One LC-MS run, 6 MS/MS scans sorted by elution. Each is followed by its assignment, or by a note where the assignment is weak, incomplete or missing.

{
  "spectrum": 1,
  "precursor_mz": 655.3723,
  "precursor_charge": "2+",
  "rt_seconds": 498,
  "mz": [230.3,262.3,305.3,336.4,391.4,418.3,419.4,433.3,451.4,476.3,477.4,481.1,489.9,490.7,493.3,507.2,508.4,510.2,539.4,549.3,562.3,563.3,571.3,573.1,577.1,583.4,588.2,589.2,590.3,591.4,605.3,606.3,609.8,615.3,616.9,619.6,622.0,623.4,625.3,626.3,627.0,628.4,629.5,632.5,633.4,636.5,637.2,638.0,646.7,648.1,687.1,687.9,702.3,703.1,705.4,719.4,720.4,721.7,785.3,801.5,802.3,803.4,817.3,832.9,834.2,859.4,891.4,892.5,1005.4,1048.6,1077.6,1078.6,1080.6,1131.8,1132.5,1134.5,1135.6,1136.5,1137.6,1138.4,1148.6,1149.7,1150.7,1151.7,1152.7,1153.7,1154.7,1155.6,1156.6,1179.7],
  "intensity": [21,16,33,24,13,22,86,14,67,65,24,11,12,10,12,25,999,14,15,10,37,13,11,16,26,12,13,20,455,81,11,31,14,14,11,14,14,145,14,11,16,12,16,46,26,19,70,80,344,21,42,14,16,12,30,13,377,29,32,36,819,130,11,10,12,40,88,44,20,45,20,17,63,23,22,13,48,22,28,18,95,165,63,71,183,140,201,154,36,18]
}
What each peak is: y1 451.4 | y2 508.4 | y3 623.4 | y4 720.4 | y6 891.4 | b1 419.4 | b2 476.3 | b3 590.3 | b5 802.3 | b6 859.4 | y3-17 606.3 | b5-17 785.3 | a3 562.3 | p-18(2+) 646.7 | b2 M+1 477.4 | b3 M+1 591.4 | b5 M+1 803.4 | y6 M+1 892.5
Best match: [TMTpro]-NGNPN[Deamidated]GK[TMTpro] 99%

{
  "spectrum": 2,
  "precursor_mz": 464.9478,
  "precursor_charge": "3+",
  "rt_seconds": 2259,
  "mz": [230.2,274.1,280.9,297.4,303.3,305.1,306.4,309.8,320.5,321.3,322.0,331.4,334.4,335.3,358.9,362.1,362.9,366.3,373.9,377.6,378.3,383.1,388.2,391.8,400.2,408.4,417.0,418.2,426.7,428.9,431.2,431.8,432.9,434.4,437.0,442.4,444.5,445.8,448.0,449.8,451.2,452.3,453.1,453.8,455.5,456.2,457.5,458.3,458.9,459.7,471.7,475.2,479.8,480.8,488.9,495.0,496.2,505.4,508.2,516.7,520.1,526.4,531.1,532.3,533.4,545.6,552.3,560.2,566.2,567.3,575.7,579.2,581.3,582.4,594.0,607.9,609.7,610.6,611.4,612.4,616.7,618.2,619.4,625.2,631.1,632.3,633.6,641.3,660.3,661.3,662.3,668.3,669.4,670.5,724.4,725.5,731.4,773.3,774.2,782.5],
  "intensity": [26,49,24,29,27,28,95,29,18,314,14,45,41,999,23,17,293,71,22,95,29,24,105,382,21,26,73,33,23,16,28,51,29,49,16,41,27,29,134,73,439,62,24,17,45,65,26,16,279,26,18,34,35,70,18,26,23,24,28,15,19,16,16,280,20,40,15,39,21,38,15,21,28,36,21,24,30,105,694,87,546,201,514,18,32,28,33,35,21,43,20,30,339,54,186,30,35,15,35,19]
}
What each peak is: y1 451.2 | y2 611.4 | y2(2+) 306.4 | y3 724.4 | y3(2+) 362.9 | b2 475.2 | b3 532.3 | b4 669.4 | b4(2+) 335.3 | b5 782.5 | b5(2+) 391.8 | p-18(3+) 458.9 | y1 M+1 452.3 | b3 M+1 533.4 | y2 M+1 612.4 | b4 M+1 670.5 | y3 M+1 725.5
Best match: [TMTpro]-GIGHLC[Carbamidomethyl]K[TMTpro] 85%

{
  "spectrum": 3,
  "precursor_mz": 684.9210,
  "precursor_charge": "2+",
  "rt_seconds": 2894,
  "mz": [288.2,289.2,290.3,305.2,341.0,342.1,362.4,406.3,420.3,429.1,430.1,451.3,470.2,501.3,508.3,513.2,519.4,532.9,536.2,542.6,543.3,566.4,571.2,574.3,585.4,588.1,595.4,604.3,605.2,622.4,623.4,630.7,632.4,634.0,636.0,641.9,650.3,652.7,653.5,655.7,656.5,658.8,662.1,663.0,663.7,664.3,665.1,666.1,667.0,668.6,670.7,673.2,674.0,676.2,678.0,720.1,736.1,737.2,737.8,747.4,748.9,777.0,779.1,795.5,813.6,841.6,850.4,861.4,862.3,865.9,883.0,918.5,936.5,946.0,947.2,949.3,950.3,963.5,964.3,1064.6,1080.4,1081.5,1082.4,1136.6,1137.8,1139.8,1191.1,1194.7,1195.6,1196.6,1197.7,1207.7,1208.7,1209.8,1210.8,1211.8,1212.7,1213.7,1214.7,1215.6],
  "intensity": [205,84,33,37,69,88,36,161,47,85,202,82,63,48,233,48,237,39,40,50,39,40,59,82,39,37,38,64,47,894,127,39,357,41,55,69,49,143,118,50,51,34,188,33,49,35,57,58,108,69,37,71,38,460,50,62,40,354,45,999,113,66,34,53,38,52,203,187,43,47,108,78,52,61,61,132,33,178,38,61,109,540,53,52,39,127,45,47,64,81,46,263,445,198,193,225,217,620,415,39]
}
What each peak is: y1 451.3 | y2 508.3 | y3 622.4 | y4 737.2 | y5 850.4 | y6 963.5 | b1 406.3 | b2 519.4 | b3 632.4 | b4 747.4 | b5 861.4 | b6 918.5 | b2-18 501.3 | p-18(2+) 676.2 | y3 M+1 623.4 | b5 M+1 862.3
Best match: [TMTpro]-TILN[Deamidated]NGK[TMTpro] 98%

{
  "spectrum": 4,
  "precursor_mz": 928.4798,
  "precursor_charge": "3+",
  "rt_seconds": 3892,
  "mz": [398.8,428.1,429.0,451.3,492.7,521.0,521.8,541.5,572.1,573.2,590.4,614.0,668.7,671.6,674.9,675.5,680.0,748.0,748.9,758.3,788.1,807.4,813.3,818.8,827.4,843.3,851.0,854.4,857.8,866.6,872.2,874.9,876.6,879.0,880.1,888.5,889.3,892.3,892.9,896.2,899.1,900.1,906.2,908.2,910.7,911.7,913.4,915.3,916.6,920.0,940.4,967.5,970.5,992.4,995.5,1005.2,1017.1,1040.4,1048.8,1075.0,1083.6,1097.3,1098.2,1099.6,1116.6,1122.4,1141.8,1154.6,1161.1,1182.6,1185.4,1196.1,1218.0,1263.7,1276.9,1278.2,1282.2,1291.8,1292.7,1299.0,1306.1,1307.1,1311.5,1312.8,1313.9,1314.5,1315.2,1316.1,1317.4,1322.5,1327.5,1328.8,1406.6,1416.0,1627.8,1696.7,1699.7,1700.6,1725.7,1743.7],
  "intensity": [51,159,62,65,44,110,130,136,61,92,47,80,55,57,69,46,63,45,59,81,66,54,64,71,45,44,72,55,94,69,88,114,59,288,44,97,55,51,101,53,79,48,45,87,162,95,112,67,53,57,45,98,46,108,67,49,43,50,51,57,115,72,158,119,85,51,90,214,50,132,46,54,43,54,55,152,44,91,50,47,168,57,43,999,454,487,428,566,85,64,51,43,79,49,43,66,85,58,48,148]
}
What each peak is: none
Best match: unknown

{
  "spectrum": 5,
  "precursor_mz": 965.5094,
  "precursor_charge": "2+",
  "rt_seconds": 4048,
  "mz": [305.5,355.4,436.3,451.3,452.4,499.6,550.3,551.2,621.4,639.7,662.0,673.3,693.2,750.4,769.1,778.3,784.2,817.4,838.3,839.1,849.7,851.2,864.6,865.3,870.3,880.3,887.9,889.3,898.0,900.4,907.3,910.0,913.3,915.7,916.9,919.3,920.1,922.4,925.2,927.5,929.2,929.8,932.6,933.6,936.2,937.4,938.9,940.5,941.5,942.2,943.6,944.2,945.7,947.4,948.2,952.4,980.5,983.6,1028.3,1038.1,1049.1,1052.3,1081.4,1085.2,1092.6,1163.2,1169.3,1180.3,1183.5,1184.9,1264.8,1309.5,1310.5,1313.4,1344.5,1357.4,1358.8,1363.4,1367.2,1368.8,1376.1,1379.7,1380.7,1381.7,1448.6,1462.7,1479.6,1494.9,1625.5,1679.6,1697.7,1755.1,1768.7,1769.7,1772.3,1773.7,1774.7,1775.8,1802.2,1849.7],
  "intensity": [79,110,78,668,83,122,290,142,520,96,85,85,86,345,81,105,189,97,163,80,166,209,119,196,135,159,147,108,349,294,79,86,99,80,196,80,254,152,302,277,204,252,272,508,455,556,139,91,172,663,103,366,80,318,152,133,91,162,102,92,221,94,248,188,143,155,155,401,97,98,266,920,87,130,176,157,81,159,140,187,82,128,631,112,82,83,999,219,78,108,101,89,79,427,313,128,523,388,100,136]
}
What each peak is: y1 451.3 | y2 550.3 | y3 621.4 | y4 750.4 | y7 1092.6 | y10 1379.7 | b1 436.3 | b2 551.2 | b5 838.3 | b6 952.4 | b7 1081.4 | b9 1309.5 | b10 1380.7 | b11 1479.6 | b11-17 1462.7 | y1 M+1 452.4 | b5 M+1 839.1 | b9 M+1 1310.5 | b10 M+1 1381.7
Best match: [TMTpro]-MDS[Formyl]TANEVEAVK[TMTpro] 75% or [TMTpro]-MDST[Formyl]ANEVEAVK[TMTpro] 15%
Same sequence; the site is what is uncertain.

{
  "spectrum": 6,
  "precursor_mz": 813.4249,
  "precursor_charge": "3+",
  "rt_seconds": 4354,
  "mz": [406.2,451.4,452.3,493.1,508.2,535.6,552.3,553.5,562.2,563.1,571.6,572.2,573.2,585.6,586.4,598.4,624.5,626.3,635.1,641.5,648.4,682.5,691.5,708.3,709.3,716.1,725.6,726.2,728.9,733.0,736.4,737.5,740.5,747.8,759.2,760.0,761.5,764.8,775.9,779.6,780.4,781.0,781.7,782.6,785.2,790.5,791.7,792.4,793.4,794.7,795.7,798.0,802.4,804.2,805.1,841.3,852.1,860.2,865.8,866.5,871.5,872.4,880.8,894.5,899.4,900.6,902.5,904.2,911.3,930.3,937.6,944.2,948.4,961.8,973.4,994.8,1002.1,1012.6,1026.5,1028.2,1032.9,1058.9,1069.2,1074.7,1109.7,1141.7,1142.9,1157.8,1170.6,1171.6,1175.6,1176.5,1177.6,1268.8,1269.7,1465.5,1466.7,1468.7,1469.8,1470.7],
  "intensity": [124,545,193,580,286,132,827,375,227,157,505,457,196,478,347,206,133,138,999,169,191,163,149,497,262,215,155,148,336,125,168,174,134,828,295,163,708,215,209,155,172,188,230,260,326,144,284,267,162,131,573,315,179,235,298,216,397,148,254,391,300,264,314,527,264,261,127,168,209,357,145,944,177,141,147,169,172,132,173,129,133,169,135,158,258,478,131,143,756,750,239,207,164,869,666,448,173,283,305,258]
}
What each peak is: y1 451.4 | y2 552.3 | y4 708.3 | y5 871.5 | y9 1268.8 | y9(2+) 635.1 | b3 598.4 | b7(2+) 493.1 | b8 1170.6 | b13(2+) 865.8 | b14(2+) 894.5 | b15(2+) 944.2 | b16(2+) 994.8 | b5-18 780.4 | b10(2+) or y4-17 691.5 | y1 M+1 452.3 | y2 M+1 553.5 | y4 M+1 709.3 | y9 M+1 1269.7
Best match: [TMTpro]-GVHAEEGWPNS[Formyl]AYGVTK[TMTpro] 85%

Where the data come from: The sample is from Mus musculus. The enzyme used for digestion was trypsin. Spectra were recorded on Orbitrap Eclipse using CID fragmentation. Fragments were measured at unit resolution, so match them within 0.5 m/z.